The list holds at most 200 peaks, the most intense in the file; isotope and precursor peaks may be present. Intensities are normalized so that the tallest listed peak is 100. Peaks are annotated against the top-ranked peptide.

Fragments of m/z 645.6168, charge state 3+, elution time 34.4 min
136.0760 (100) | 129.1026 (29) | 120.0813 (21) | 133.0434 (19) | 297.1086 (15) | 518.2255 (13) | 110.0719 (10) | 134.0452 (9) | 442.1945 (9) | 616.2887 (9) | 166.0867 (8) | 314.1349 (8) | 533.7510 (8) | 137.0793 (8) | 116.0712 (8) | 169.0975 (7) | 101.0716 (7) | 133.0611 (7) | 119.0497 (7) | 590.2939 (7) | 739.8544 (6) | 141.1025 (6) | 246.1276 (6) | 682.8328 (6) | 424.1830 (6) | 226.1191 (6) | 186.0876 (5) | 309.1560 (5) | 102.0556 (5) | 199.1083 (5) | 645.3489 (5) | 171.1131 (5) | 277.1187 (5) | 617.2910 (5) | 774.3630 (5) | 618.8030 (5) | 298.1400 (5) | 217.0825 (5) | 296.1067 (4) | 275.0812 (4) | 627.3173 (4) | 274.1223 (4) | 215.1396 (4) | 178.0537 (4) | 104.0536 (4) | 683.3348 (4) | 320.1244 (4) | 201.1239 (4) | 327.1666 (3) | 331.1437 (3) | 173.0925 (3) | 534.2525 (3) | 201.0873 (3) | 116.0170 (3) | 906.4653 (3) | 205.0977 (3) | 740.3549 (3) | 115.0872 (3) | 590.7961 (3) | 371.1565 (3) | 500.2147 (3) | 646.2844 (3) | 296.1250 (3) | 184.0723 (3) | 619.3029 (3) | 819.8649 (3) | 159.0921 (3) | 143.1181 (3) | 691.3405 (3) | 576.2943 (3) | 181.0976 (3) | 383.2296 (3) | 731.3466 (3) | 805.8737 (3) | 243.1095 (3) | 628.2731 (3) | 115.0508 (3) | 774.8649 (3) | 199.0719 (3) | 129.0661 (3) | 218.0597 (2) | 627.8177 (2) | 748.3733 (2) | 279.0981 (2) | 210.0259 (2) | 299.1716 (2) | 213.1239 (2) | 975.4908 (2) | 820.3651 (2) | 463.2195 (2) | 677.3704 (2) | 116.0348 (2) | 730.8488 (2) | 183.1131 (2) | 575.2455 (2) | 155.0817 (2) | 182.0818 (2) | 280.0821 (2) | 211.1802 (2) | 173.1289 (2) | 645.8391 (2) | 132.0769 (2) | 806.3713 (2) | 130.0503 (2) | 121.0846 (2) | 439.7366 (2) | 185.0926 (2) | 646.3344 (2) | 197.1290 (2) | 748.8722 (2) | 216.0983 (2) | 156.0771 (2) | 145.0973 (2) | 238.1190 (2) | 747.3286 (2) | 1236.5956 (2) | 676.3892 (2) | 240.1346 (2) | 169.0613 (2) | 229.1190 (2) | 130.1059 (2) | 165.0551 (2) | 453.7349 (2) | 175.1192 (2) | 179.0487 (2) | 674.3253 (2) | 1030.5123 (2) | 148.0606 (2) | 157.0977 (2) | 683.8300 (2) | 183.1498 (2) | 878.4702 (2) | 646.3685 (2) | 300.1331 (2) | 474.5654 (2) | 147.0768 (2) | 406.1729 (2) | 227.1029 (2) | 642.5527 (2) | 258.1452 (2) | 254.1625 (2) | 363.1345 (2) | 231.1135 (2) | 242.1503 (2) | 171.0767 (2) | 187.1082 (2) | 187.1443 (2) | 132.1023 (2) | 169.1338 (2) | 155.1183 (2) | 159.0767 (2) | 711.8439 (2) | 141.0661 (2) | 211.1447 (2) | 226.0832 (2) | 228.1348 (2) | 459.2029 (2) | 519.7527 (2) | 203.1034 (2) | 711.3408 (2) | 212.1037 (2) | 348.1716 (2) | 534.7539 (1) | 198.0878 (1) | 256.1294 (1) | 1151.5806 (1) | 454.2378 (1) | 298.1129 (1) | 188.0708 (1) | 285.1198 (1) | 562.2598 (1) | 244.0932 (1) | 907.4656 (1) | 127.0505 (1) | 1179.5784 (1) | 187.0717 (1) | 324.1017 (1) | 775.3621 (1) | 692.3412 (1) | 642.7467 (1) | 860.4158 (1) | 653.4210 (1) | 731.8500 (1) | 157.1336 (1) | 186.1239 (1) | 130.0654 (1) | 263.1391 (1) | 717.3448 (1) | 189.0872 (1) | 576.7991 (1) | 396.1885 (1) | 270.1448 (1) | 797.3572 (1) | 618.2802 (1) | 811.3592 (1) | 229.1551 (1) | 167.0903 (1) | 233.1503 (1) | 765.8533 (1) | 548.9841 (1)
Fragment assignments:
297.1086,y2
906.4653,b8
453.7349,b8^2
533.7510,b9^2
1179.5784,b10
590.2939,b10^2
1236.5956,b11
618.8030,b11^2
682.8328,b12^2
711.3408,b13^2
739.8544,b14^2
819.8649,b15^2
116.0348,y1-H2O
279.0981,y2-H2O
199.1083,b2-NH3
256.1294,b3-NH3
674.3253,b12-NH3^2
730.8488,b14-H2O^2
731.3466,b14-NH3^2
811.3592,b15-NH3^2
878.4702,a8
1151.5806,a10
243.1095,int(GQG)
275.0812,int(GGC[+57.0215])
299.1716,int(LGQ)
300.1331,int(GQGG)
331.1437,int(C[+57.0215]GI)
459.2029,int(C[+57.0215]LGQ)
101.0716,imm. Q
120.0813,imm. F
133.0434,imm. C(cam)
136.0760,imm. Y
121.0846,imm. F iso1
137.0793,imm. Y iso1
298.1129,y2 iso1
454.2378,b8^2 iso1
534.2525,b9^2 iso1
534.7539,b9^2 iso2
590.7961,b10^2 iso1
619.3029,b11^2 iso1
683.3348,b12^2 iso1
683.8300,b12^2 iso2
711.8439,b13^2 iso1
731.8500,b14-NH3^2 iso1
740.3549,b14^2 iso1
820.3651,b15^2 iso1
907.4656,b8 iso1
Assignment: KSGRFC[+57.0215]GIC[+57.0215]LGQGGC[+57.0215]YD
ID confidence: highly likely, 90%
Theoretical neutral mass: 1933.8233 Da | Intensity explained: 38% | Bonds covered: 8 of 16 | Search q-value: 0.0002 | Neutral mass: 1933.829 Da | Stretches of unproven order: K1-I8, Y16-D17

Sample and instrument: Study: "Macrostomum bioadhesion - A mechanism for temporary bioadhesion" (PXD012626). Sample species: Macrostomum lignano. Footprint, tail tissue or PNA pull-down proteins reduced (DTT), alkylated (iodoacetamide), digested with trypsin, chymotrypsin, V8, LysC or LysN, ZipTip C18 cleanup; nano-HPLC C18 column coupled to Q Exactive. Conditions of this sample: strain: DV1; material: tail tissue; extract: deglycosylated. The digest was prepared with Lys-N. Mass spectrometer Q Exactive, fragmentation HCD.